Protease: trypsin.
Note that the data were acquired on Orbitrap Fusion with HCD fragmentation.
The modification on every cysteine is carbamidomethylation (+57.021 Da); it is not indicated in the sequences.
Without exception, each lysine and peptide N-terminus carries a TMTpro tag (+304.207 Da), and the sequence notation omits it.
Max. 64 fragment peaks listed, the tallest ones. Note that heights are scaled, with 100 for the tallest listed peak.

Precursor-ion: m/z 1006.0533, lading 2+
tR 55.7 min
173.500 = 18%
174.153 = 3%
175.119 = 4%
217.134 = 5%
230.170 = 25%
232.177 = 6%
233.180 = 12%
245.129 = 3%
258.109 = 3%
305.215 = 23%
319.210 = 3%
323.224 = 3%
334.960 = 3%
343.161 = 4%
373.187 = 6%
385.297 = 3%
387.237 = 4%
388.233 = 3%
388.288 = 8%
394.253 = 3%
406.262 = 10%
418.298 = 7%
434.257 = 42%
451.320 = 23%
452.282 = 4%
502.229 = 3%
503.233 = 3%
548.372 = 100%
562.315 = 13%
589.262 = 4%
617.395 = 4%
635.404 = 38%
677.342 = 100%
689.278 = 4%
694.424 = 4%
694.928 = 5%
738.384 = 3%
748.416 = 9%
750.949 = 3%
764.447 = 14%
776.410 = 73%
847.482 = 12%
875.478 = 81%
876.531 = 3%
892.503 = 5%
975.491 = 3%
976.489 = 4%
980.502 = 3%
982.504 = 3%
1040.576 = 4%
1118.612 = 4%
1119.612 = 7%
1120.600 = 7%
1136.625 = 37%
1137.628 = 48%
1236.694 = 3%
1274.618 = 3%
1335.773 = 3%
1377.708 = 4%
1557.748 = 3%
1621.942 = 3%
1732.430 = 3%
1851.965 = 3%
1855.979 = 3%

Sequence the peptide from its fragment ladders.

Precursor at m/z 1006.0533 and 2+, hence neutral mass 2010.092 Da.

The y ions, taken from the C-terminus, build up from water plus a proton (19.018):
y1 451.320: +432.302 = K(+304.21)
y2 548.372: +97.052 = P
y3 635.404: +87.032 = S
y4 764.447: +129.043 = E
y5 892.503: +128.056 = Q
y7 1136.625: +244.122 = a mass that would fit F + P, or L/I + M
From the final y ion to the full peptide (MH+): 874.47 = residues left unassigned

Reading from the N-terminal end, the b series starts at a proton (1.007):
b1 434.257: +433.250 = E with the terminal +304.21
b2 562.315: +128.058 = Q
b3 677.342: +115.027 = D
b4 776.410: +99.068 = V
b5 875.478: +99.068 = V

These steps get as far as EQDVV[244.122]QESPK, leaving the gaps open.

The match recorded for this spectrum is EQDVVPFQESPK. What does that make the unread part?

PF weighs 244.121, for the gap of 244.122.
The whole peptide comes to 2010.092 Da, against 2010.092 measured.

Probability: 99%
What each peak is:
677.342: b_3
548.372: y_2
875.478: b_5
776.410: b_4
1137.628: y_7 isotope
434.257: b_1
635.404: y_3
1136.625: y_7
305.215: cleaved tag
451.320: y_1
764.447: y_4
562.315: b_2
847.482: a_5
406.262: a_1
748.416: a_4
373.187: int(PFQ)
892.503: y_5
217.134: int(PF-CO)
617.395: y_3-H2O
1118.612: y_7-H2O
589.262: int(PFQES)
343.161: int(QDV)
245.129: int(PF)
258.109: int(QE)
502.229: int(PFQE)